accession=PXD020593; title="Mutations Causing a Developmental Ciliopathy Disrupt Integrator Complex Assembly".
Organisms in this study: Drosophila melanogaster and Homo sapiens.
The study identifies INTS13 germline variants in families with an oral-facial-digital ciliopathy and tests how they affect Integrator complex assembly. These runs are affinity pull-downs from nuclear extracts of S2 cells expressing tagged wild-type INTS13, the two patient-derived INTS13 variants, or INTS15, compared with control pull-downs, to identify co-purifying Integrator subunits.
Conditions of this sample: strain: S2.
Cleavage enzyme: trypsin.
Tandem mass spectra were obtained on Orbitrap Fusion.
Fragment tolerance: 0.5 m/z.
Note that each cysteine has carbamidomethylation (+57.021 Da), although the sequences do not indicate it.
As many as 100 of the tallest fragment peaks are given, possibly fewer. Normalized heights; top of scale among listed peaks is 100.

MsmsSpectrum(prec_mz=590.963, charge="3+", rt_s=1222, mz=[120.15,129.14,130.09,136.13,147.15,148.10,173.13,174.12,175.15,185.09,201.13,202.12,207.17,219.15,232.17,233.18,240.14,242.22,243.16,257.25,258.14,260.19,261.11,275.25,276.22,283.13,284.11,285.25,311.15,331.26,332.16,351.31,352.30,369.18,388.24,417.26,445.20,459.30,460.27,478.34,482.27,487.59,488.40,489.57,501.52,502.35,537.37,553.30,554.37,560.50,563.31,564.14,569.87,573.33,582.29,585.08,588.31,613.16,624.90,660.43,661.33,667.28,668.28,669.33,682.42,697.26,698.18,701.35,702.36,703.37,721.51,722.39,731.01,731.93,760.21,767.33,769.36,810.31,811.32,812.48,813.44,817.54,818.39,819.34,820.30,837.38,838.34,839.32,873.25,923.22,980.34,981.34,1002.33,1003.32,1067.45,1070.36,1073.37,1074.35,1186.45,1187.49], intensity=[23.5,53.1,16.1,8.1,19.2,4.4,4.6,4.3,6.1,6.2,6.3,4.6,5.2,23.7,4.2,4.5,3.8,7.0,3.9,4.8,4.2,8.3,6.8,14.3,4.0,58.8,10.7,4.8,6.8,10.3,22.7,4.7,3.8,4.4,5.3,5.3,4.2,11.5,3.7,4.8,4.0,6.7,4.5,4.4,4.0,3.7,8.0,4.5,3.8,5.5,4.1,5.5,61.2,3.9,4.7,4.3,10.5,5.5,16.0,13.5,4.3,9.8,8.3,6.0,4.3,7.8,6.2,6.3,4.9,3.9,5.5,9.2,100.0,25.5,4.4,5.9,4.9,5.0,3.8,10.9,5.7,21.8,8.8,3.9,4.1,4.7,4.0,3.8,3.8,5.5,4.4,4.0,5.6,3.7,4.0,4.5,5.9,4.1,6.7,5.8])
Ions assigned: 147.15 -> y1 +K, 275.25 -> y2 +K, 388.24 -> y3 +L, 459.30 -> y4 +A, 588.31 -> y5 +E, 701.35 -> y6 +L, 624.90 -> y10++, 682.42 -> y11++ +D, 731.01 -> y12++ +P, 812.48 -> y13++ +Y, 311.15 -> b2 +M[Oxidation]Y, 923.22 -> b7, 1070.36 -> b8 +F, 129.14 -> y1-H2O, 283.13 -> a2, 120.15 -> F immonium, 136.13 -> Y immonium, 460.27 -> y4 13C
Candidates, best first: {"M[Oxidation]YPDRDEFLEALKK": 0.99}
Calculated mass: 1769.8658 Da | Intensity explained: 38% | Cleavages seen: 11 of 13 | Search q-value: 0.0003 | Source protein: Eukaryotic translation initiation factor 3 subunit A (eIF3a, Q9VN25) | Location: 756-769 | Species: Drosophila melanogaster | Residues whose order the peaks leave open: R5-E7